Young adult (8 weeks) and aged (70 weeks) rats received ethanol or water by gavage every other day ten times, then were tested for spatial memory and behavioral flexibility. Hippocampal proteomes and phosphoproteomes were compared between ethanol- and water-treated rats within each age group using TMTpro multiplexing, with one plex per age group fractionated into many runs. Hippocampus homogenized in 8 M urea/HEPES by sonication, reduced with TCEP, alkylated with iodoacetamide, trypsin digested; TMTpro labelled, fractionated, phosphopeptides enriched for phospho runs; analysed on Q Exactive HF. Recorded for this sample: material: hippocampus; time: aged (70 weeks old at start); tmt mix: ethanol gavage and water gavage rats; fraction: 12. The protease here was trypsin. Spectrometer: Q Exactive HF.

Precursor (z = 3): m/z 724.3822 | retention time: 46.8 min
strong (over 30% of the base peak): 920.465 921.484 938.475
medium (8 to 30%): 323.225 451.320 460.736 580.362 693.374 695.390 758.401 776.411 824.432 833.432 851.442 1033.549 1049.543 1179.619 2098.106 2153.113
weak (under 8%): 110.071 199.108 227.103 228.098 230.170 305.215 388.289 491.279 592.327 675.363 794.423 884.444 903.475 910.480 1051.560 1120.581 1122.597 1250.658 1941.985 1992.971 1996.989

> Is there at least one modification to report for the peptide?
Yes, as follows: a TMTpro tag on the N-terminus and a TMTpro tag on K16.

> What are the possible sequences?
[TMTpro]-ADTTTGSIAGAPEDEK[TMTpro] (0.99)

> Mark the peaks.
921.484 y5, 938.475 b7, 920.465 b7-18, 695.390 y3, 693.374 b4, 451.320 y1, 776.411 b5-18, 833.432 b6-18, 824.432 y4, 1033.549 b8-18, 580.362 y2, 1049.543 y7, 851.442 b6, 1179.619 b10, 199.108 internal PE-28, 305.215 cleaved tag, 227.103 internal PE, 1122.597 b9, 903.475 y5-18, 794.423 b5, 910.480 a7, 592.327 b3, 1051.560 b8, 491.279 b2, 675.363 b4-18, 1250.658 b11, 1120.581 y8

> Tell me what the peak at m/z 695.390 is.
The peak at m/z 695.390 comes from y3, that is, the last 3 residues (DEK), charge 1+.

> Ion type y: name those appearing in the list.
y1, y2, y3, y4, y5, y7 and y8.

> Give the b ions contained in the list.
b2, b3, b4, b5, b6, b7, b8, b9, b10 and b11.